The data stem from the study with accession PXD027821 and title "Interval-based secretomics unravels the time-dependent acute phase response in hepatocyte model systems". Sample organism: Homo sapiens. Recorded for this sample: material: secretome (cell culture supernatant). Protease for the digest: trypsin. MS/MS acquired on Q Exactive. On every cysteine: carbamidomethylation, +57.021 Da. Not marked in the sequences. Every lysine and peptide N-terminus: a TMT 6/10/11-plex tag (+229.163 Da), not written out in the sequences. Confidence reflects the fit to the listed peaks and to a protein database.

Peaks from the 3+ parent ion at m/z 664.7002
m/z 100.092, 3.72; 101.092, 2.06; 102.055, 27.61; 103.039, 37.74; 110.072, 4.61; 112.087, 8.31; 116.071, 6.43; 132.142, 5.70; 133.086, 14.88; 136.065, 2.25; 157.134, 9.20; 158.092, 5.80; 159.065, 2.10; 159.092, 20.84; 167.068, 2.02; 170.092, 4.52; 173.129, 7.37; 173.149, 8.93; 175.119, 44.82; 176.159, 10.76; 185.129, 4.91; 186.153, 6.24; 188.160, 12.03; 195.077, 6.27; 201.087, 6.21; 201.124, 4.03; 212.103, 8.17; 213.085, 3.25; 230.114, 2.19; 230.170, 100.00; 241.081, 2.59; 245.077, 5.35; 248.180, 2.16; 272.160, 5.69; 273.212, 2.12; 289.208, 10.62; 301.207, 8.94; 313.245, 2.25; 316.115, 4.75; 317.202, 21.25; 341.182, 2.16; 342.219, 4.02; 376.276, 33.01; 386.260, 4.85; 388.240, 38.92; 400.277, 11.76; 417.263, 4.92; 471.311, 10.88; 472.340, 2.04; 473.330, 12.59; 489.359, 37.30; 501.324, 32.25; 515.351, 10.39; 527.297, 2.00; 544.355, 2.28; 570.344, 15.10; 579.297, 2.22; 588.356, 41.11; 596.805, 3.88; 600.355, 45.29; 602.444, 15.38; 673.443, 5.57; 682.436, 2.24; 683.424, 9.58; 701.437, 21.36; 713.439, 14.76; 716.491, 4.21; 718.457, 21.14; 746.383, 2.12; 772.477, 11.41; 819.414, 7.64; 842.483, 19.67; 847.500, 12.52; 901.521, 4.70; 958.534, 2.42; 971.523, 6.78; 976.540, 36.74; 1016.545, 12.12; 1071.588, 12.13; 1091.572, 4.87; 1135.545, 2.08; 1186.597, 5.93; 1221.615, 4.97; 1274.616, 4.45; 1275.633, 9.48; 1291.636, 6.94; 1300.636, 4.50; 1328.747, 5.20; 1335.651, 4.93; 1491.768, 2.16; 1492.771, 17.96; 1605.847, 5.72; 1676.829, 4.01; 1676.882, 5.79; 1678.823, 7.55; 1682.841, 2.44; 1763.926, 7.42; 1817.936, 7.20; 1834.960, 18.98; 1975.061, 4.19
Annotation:
| m/z | ion |
|---|---|
| 175.119 | y1 |
| 718.457 | y3 |
| 847.500 | y4 |
| 976.540 | y5 |
| 1091.572 | y6 |
| 1491.768 | y10 |
| 746.383 | y10++ |
| 317.202 | b1 |
| 388.240 | b2 |
| 501.324 | b3 |
| 588.356 | b4 |
| 701.437 | b5 |
| 772.477 | b6 |
| 901.521 | b7 |
| 1016.545 | b8 |
| 158.092 | y1-NH3 |
| 515.351 | y2-NH3 |
| 958.534 | y5-H2O |
| 570.344 | b4-H2O |
| 683.424 | b5-H2O |
| 289.208 | a1 |
| 473.330 | a3 |
| 673.443 | a5 |
| 272.160 | internal AIS |
| 316.115 | internal AED |
| 102.055 | imm. E |
| 112.087 | imm. R-NH3 |
| 159.092 | imm. W |
| 230.170 | cleaved tag |
Top hit: SAISIAEDEEWKR
ID confidence: medium
Other candidates: SAISLAEDEEWKR [very low]
These differ only by I and L, which have the same mass.
Measured neutral mass: 1991.079 Da